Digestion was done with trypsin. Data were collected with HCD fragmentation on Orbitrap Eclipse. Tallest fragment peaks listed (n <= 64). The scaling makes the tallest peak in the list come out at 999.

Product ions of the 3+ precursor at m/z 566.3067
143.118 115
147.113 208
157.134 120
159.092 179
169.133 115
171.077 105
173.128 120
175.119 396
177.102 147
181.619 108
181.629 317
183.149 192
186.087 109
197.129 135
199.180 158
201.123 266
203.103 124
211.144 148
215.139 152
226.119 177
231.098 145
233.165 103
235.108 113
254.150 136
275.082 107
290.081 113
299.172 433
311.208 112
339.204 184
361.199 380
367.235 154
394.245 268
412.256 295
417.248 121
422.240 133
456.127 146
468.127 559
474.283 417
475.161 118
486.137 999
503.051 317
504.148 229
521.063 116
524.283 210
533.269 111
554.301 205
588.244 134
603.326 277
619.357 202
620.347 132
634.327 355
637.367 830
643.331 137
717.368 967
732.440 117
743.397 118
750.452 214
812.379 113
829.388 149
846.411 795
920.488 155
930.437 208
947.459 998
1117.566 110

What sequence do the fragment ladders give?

With m/z 566.3067 and charge 3+, the precursor has a neutral mass of 1695.898 Da.

Starting from water plus a proton (19.018), the y series reads from the C-terminus:
y1 175.119: +156.101 = R
y2 361.199: +186.080 = W
y3 474.283: +113.084 = L/I
y4 603.326: +129.043 = E
y5 717.368: +114.042 = N
y6 846.411: +129.043 = E
y7 947.459: +101.048 = T
y9 1117.566: +170.107 = maybe A + V, or G + L/I; order not shown
Subtract the last y ion from the whole peptide (MH+): 579.34 = a stretch that the mass alone does not identify

b fragments, read from the N-terminus, starting with one proton (1.007):
b2 186.087: +185.080 = maybe A + N, or G + Q; order not shown
b3 299.172: +113.085 = L/I
b4 412.256: +113.084 = L/I
b? 637.367: +225.111 = maybe P + Q; order not shown
b? 750.452: +113.085 = L/I

From b 412.256, y 1117.566 and the neutral mass: 168.09 = maybe A + P; order not shown
From b 637.367, y 1117.566 and the neutral mass: 57.02 = G

Putting the steps together: <185.080>LL<168.09>GLTENELWR. This is not a full sequence. Leu and Ile weigh the same, so both are written L.

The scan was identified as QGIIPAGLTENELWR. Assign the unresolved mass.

Gap 185.080 -> QG (185.080)
Gap 168.09 -> PA (168.090)
Whole peptide: calculated 1695.894 Da, measured 1695.898.

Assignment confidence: high, 99%
Peak labels: 175.12 [y1]; 361.20 [y2]; 474.28 [y3]; 603.33 [y4]; 717.37 [y5]; 846.41 [y6]; 947.46 [y7]; 1117.57 [y9]; 643.33 [y11^2+]; 186.09 [b2]; 299.17 [b3]; 412.26 [b4]; 637.37 [b7]; 750.45 [b8]; 829.39 [y6-NH3]; 930.44 [y7-NH3]; 634.33 [y11-H2O^2+]; 394.25 [b4-H2O]; 619.36 [b7-H2O]; 620.35 [b7-NH3]; 732.44 [b8-H2O]; 183.15 [internal IP-CO]; 197.13 [internal LT-H2O]; 203.10 [internal TE-CO]; 211.14 [internal IP]; 215.14 [internal LT]; 226.12 [internal PAG]; 231.10 [internal TE]; 339.20 [internal IPAG]; 159.09 [Imm-W]